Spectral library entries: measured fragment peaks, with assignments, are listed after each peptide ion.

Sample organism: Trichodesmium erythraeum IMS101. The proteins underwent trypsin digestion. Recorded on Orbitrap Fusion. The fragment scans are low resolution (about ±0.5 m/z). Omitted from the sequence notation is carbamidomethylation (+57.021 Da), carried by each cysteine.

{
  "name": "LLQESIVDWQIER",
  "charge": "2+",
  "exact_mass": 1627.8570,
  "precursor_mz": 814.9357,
  "mz": [731.40,945.47,1145.52,846.34,1058.49,1274.56,732.36,946.42,847.40,1146.52,199.16,1275.55,1059.48,175.16,355.17,227.17,289.19,545.26,417.20,258.11,692.78,327.12,698.30,1402.58,242.18,1403.64,230.09,413.19,1385.52,345.14,304.13,328.13,829.36,693.33,312.10,440.17,395.15,423.05,441.19,138.10],
  "intensity": [100,75,72,70,43,42,37,35,32,26,24,22,20,19,19,19,19,18,18,17,17,16,16,15,14,13,12,11,11,11,11,11,10,10,10,10,9,9,9,9],
  "label": ["y5","y7","y9","y6","y8","y10","y5 isotope","y7 isotope","y6 isotope","y9 isotope","a2","y10 isotope","y8 isotope","y1","b3","b2","","y4","y3","","y11-H2O²⁺","a3","","y11","","y11 isotope","","","y11-NH3","","y2","","y6-NH3","","","","","","",""]
}
Estimated confidence: 99%

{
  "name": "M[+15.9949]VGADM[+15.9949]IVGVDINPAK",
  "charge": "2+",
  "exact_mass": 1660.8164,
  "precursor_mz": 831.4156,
  "mz": [696.74,315.18,828.71,657.21,934.53,813.38,799.43,429.19,219.10,246.98,613.42,912.43,631.39,815.49,258.14,843.21,643.18,814.37,781.73,629.46,851.75,1003.67,543.29,863.43,608.02,561.23,453.17,601.29,789.25,577.25,128.92,722.23,542.37,396.28,490.16,705.22,613.00,555.20,155.14,197.17],
  "intensity": [100,60,51,49,48,46,44,41,38,37,36,35,35,34,33,32,32,31,30,28,28,27,27,27,27,27,26,26,26,26,26,25,25,24,24,24,24,23,23,23],
  "label": ["","y3","","y6","","y8","","y4","a2","b2","","y9","","","","","","y8 isotope","","","","","","","","","","","","","","a7","y5","","b5","","","","",""]
}
Estimated confidence: 99%

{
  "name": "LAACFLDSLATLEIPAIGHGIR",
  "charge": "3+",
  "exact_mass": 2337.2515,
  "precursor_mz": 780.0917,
  "mz": [820.47,821.45,1062.54,822.42,1063.54,539.33,933.56,934.57,652.43,185.09,1175.63,1176.62,410.71,411.19,1277.64,345.14,1348.69,723.41,1347.76,157.09,536.17,232.10,1064.56,803.39,1276.71,653.37,860.34,583.29,878.42,169.04,379.12,804.40,1146.53,482.29,215.12,470.21,991.43,540.26,1145.46,535.24],
  "intensity": [100,67,21,19,17,16,14,12,11,8,8,7,7,7,7,7,6,6,6,6,6,5,5,5,5,5,5,4,4,4,4,4,4,4,4,4,4,4,4,4],
  "label": ["y8","y8 isotope","b10 or y10","","","y5","y9","","y6","b2","y11","y11 isotope","y8²⁺","","","y3","y13 isotope","y7","y13","","","","","y8-NH3","","y6 isotope","b8-H2O","","b8","","","","","y4","","","b9","y5 isotope","b11-H2O","a5"]
}
Estimated confidence: 99%

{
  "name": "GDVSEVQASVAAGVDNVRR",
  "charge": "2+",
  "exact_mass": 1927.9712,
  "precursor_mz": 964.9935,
  "mz": [879.42,879.88,878.83,721.78,544.31,1021.68,175.10,956.90,721.28,1197.57,977.58,587.19,829.80,901.14,1039.46,1126.44,1198.58,983.54,957.48,830.23,426.03,607.83,798.41,956.07,1215.54,941.38,792.18,460.13,940.54,470.15,1214.64,407.18,707.68,938.38,545.31,722.29,801.23,1155.71,886.48,951.62],
  "intensity": [100,68,51,32,30,27,25,25,25,21,18,18,18,17,17,17,15,15,15,14,14,14,14,13,13,13,13,12,12,12,11,11,11,11,11,11,11,11,11,10],
  "label": ["y17²⁺","","","y14²⁺","y4","","y1","","","y12-NH3","","b6","","","y10-NH3","","y12-NH3 isotope","","y9","","","y12²⁺","y7-NH3","precursor-H2O²⁺","","","","a5","y9-NH3","b5-H2O","y12","","","","y4 isotope","","","","y8",""]
}
Estimated confidence: 99%

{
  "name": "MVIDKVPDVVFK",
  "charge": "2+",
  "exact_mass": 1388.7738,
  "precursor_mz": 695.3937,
  "mz": [704.36,203.12,231.01,705.36,803.37,312.11,294.19,411.17,686.37,1046.54,129.02,147.04,492.33,1159.57,456.17,136.03,244.11,158.07,587.28,249.17,558.21,804.36,1160.61,931.52,997.47,1000.46,343.17,753.32,393.20,383.19,600.32,668.30,687.34,277.12,357.17,510.26,785.33,459.21,226.06,1047.50],
  "intensity": [100,87,67,39,36,35,35,32,31,29,26,25,24,21,21,20,20,19,19,18,17,16,16,16,16,15,15,15,15,14,14,14,14,14,13,13,13,12,12,11],
  "label": ["y6","a2","b2","y6 isotope","y7","","y2","","","y9","y1-H2O","y1","y4","y10","","","","","b5","","","y7 isotope","y10 isotope","y8","b9","","","","y3","","","b6-H2O","","y2-NH3","","","y7-H2O","b4","","y9 isotope"]
}
Estimated confidence: 99%